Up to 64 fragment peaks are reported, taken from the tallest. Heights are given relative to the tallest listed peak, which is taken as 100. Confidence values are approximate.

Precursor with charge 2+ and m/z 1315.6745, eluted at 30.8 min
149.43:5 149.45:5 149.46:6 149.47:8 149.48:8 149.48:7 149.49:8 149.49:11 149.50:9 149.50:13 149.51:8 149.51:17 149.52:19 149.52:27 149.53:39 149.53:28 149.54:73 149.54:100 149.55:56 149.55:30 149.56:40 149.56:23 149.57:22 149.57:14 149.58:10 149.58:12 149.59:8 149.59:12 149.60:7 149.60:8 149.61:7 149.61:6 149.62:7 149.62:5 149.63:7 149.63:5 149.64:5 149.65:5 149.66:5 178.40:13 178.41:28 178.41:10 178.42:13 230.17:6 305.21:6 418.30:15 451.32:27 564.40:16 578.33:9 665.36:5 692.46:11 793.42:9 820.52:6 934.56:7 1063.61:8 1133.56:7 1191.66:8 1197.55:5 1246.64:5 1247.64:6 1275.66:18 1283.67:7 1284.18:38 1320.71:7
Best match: [TMTpro]-LC[Carbamidomethyl]SQM[Oxidation]EQLEQENQQLK[TMTpro], probable
PTMs: a TMTpro tag on the N-terminus, carbamidomethylation on C2, oxidation on M5 and a TMTpro tag on K16 | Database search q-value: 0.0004 | Protein match: GRIP1-associated protein 1 (GRIPAP1, Q4V328) | Residues: 103-118 | Order taken from the database: M5-Q7
Peak identities: 305.21 [intact tag], 418.30 [b(1)], 451.32 [y(1)], 564.40 [y(2)], 578.33 [b(2)], 665.36 [b(3)], 692.46 [y(3)], 793.42 [b(4)], 820.52 [y(4)], 934.56 [y(5)], 1063.61 [y(6)], 1133.56 [b(7)-CH4SO], 1191.66 [y(7)], 1197.55 [b(7)], 1246.64 [b(8)-CH4SO], 1247.64 [b(8)-CH4SO 13C], 1283.67 [parent-CH4SO++], 1320.71 [y(8)]

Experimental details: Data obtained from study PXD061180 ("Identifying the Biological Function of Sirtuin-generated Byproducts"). Sample source (organism): Homo sapiens. Protease used: trypsin. Fragmentation: HCD; instrument: Orbitrap Fusion Lumos.